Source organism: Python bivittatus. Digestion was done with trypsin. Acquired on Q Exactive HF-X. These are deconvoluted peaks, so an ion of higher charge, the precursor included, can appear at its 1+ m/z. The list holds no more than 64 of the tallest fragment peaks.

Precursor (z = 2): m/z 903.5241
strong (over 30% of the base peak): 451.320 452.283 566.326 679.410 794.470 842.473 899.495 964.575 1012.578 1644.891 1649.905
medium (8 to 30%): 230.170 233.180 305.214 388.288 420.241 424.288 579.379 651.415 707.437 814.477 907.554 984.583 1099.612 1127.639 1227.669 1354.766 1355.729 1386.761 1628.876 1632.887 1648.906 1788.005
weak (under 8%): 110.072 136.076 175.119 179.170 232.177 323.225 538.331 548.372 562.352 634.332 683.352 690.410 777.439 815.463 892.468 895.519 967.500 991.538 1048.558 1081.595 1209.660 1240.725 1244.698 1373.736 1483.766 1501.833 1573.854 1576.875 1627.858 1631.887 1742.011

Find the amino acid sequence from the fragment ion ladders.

Given a precursor m/z of 903.5241 and a charge of 2+, the neutral mass equals 1805.034 Da.

The y series is read from the C-terminus and starts from water plus a proton (19.018):
y1 451.320: +432.302 = K(+304.21)
y2 579.379: +128.059 = Q
y3 707.437: +128.058 = Q
y4 794.470: +87.033 = S
y5 907.554: +113.084 = L/I
y6 964.575: +57.021 = G
y7 1127.639: +163.064 = Y
y8 1240.725: +113.086 = L/I
y9 1354.766: +114.041 = N
Spacing between the final y ion and MH+: 451.27 = F with the terminal +304.21

b ladder, starting at 1.007 for a proton, read from the N-terminus:
b1 452.283: +451.276 = F with the terminal +304.21
b2 566.326: +114.043 = N
b3 679.410: +113.084 = L/I
b4 842.473: +163.063 = Y
b5 899.495: +57.022 = G
b6 1012.578: +113.083 = L/I
b7 1099.612: +87.034 = S
b8 1227.669: +128.057 = Q
b9 1355.729: +128.060 = Q
Remaining mass between the last b ion and MH+ - H2O: 432.30 = K(+304.21)

Sequence matched: [+304.2071]-FNLYGISQQK[+304.2071] (theoretical mass 1805.033 Da). The mass differences alone cannot distinguish L from I.

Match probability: 0.99
Explained peaks: y(4) 794.470 | y(1) 451.320 | b(3) 679.410 | b(2) 566.326 | b(5) 899.495 | y(6) 964.575 | b(1) 452.283 | b(4) 842.473 | b(6) 1012.578 | tag ion 305.214 | y(7) 1127.639 | y(2) 579.379 | a(3) 651.415 | a(1) 424.288 | y(3) 707.437 | b(7) 1099.612 | a(6) 984.583 | b(9) 1355.729 | y(5) 907.554 | b(8) 1227.669 | y(9) 1354.766 | a(4) 814.477 | y(8) 1240.725 | y(2)-NH3 562.352 | b(8)-H2O 1209.660 | b(7)-H2O 1081.595 | y(3)-NH3 690.410 | immonium Y 136.076 | a(2) 538.331 | y(4)-NH3 777.439